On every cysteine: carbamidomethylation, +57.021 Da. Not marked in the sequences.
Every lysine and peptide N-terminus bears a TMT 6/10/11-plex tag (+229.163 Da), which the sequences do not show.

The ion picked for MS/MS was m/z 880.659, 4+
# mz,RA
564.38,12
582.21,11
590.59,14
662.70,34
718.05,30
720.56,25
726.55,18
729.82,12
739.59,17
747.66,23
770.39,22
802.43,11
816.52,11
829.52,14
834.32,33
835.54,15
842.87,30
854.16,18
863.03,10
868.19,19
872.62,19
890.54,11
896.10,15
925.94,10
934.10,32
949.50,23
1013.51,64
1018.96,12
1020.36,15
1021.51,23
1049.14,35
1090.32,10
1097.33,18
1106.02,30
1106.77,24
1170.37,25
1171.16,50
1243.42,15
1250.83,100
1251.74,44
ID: ASAFNNWCENAEEDLSEPVHCVSLNEIR
Match confidence: fairly high, 90%
PTMs: only the fixed ones | Elemental formula: C146[13C]4H228N41[15N]O52S2 | Calculated mass: 3518.6034 Da | Intensity explained: 42% | Backbone bonds with an ion: 8 of 27 | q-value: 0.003 | From protein: Spectrin alpha chain, erythrocytic 1 (Spta1, P08032) | Protein positions: 2048-2075 | Residues the ladder does not order: A1-N5, N6-W7, C8-E9, E12-L15, S16-E17, P18-V19, H20-R28
Ion assignments: y21 2+ at 1250.83; y17 2+ at 1013.51; y18 2+ at 1049.14; y11 2+ at 662.70; b6 or y21 3+ at 834.32; y23 3+ or b14 2+ at 934.10; y19 2+ at 1106.02; b5 at 720.56; y13 2+ at 770.39; b7 at 1020.36; y9 2+ at 564.38

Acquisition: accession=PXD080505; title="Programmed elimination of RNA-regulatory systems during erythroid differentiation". Organisms in this study: Homo sapiens and Mus musculus. Sample details: material: sorted blood reticulocytes; method: TMT multiplexed, SPS-MS3 with FAIMS; fraction: BPRP fraction 10. Enzymatic digestion was performed using trypsin. Method used for fragmentation: CID. Fragment masses are of low resolution, good to about 0.5 m/z.